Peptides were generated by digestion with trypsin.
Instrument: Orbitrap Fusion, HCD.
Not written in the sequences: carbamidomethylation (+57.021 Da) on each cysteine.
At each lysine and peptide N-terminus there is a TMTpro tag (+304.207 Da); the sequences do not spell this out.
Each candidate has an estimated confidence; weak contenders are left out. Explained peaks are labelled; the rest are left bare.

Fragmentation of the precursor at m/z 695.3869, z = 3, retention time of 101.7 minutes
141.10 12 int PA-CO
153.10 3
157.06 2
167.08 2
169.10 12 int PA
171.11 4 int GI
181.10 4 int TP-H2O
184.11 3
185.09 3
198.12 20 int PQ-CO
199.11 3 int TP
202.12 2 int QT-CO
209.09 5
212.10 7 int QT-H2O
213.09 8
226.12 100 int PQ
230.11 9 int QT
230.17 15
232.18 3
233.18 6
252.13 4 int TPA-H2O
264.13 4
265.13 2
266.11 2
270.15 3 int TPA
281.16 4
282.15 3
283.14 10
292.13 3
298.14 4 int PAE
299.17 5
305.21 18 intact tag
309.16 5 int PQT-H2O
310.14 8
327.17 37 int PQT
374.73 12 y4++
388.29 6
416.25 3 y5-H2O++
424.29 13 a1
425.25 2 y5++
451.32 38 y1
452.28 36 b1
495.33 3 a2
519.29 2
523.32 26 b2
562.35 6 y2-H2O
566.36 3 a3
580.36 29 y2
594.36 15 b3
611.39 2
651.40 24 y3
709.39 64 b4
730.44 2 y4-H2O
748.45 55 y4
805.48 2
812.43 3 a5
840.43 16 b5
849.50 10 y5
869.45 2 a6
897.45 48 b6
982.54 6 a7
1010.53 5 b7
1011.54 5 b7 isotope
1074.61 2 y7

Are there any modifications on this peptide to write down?
None.

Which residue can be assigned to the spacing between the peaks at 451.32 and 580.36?
Observed 129.04, residue mass 129.04, matched to glutamate (E).

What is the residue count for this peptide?
It contains 14 residues.

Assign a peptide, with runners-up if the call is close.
{"FAADMGIPQTPAEK": 0.99}

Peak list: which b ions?
b1, b2, b3, b4, b5, b6 and b7.

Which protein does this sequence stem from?
Isoaspartyl peptidase/L-asparaginase (Asrgl1, Q8VI04), residues 148 to 161.

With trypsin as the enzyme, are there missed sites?
The peptide contains none.